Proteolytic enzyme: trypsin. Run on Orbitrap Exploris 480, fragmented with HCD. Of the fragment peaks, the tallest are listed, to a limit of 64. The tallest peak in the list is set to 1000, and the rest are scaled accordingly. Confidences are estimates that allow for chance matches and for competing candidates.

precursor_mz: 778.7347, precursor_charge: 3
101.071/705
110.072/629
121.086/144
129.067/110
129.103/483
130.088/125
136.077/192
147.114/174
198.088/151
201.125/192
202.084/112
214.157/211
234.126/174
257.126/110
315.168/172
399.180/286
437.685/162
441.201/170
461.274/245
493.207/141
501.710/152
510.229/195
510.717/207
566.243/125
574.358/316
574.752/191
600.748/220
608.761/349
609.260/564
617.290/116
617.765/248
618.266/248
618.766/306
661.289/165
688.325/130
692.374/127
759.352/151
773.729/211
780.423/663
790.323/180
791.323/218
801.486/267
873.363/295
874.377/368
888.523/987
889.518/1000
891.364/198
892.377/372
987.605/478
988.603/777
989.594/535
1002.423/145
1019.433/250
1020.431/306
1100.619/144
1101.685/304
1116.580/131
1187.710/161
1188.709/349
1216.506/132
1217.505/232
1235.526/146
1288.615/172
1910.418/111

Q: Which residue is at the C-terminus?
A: Residue: lysine (K).

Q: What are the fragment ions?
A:
147.114 → y(1) +K
461.274 → y(4) +DAK
574.358 → y(5) +L
801.486 → y(7) +NI
888.523 → y(8) +S
987.605 → y(9) +V
1187.710 → y(11) +SL
399.180 → b(3) +NFH
661.289 → b(5) +FD
790.323 → b(6) +E
891.364 → b(7) +T
1019.433 → b(8) +Q
617.765 → b(10)++ +QS
129.103 → y(1)-H2O
130.088 → y(1)-NH3
873.363 → b(7)-H2O
501.710 → b(8)-NH3++
1216.506 → b(10)-H2O
1217.505 → b(10)-NH3
608.761 → b(10)-H2O++
609.260 → b(10)-NH3++
234.126 → a(2)
315.168 → internal SNI
101.071 → immonium Q
110.072 → immonium H
618.266 → b(10)++ 13C
618.766 → b(10)++ 13C2
889.518 → y(8) 13C
1020.431 → b(8) 13C

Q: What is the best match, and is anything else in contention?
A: NFHFDETQQSLVSNILDAKK (prob. 99%)

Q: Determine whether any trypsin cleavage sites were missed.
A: No cut occurred after K19, so the count is 1.

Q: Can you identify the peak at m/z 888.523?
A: The signal at m/z 888.523 corresponds to y(8), namely the last 8 residues (SNILDAKK), charge 1+.